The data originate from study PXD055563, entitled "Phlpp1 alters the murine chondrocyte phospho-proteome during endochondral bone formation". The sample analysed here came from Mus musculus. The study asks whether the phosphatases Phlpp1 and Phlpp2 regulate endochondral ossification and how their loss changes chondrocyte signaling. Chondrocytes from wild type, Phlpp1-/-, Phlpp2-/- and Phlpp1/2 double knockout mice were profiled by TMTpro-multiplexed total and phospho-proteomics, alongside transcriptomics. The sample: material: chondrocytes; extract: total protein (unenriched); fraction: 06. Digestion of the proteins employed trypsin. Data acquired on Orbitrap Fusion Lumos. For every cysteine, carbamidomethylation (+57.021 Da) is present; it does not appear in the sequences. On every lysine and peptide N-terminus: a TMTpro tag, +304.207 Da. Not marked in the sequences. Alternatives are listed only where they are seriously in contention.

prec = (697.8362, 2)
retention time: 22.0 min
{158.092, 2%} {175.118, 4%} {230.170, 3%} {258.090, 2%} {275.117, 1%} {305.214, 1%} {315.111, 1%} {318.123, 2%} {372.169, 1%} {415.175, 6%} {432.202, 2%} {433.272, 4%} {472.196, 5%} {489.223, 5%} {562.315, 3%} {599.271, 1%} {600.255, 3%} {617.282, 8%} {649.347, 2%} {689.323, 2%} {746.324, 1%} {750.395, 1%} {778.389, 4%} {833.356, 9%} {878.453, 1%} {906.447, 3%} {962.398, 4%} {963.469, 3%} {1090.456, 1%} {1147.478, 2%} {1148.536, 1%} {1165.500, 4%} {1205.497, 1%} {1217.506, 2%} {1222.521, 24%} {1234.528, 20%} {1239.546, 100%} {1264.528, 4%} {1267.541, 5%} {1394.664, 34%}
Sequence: QESEQGPCR
Reliability: almost certain, 99%
Modified residues: only the fixed ones
Molecular formula: C49[13C]7H92N16[15N]2O21S
Monoisotopic mass: 1393.6581 Da
Mass error: -0.2 ppm
Intensity explained: 39%
Bond coverage: 7 of 8
Protein's organism: Mus musculus
Measured neutral mass: 1393.658 Da
Stretches of unproven order: P7-C8
Assigned peaks:
{158.092, 2%} [y1-NH3] {175.118, 4%} [y1] {230.170, 3%} [?] {258.090, 2%} [?] {275.117, 1%} [?] {305.214, 1%} [intact tag] {315.111, 1%} [int. GPC] {318.123, 2%} [y2-NH3] {372.169, 1%} [?] {415.175, 6%} [y3-NH3] {432.202, 2%} [y3] {433.272, 4%} [b1] {472.196, 5%} [y4-NH3] {489.223, 5%} [y4] {562.315, 3%} [b2] {599.271, 1%} [?] {600.255, 3%} [y5-NH3] {617.282, 8%} [y5] {649.347, 2%} [b3] {689.323, 2%} [precursor-NH3 2+] {746.324, 1%} [y6] {750.395, 1%} [a4] {778.389, 4%} [b4] {833.356, 9%} [y7] {878.453, 1%} [a5] {906.447, 3%} [b5] {962.398, 4%} [y8] {963.469, 3%} [b6] {1090.456, 1%} [?] {1147.478, 2%} [?] {1148.536, 1%} [?] {1165.500, 4%} [?] {1205.497, 1%} [?] {1217.506, 2%} [?] {1222.521, 24%} [?] {1234.528, 20%} [?] {1239.546, 100%} [?] {1264.528, 4%} [?] {1267.541, 5%} [?] {1394.664, 34%} [precursor]